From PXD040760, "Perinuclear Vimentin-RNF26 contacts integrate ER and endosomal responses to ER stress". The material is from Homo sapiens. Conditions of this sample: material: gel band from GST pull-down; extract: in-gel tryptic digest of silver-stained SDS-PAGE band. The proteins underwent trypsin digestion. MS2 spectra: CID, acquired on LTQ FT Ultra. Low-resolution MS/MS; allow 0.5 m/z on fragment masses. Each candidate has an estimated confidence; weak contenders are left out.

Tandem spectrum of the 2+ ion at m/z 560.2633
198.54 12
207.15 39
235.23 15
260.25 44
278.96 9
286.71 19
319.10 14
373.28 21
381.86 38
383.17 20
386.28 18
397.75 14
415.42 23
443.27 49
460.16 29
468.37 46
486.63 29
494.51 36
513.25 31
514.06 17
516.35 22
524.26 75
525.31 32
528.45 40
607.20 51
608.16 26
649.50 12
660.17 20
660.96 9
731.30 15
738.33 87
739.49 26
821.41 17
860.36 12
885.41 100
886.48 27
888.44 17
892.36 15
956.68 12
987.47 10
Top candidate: YAM[+15.9949]MFAELK
Confidence in the match: 0.95
Modifications: oxidation on M3
Elemental formula: C51H78N10O14S2
Monoisotopic mass: 1118.5140 Da
Bond coverage: 6 of 8
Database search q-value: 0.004
Protein match: E3 ubiquitin-protein ligase HUWE1 (HUWE1, Q7Z6Z7)
Position in protein: 1791-1799
Neutral mass: 1118.512 Da
Order taken from the database: Y1-A2, L8-K9
Peak annotations: 207.15 = a2, 235.23 = b2, 260.25 = y2, 381.86 = b3, 443.27 = y7^2, 460.16 = y4, 513.25 = b4, 607.20 = y5, 608.16 = y5 isotope, 660.17 = b5, 731.30 = b6, 738.33 = y6, 739.49 = y6 isotope, 860.36 = b7, 885.41 = y7, 886.48 = y7 isotope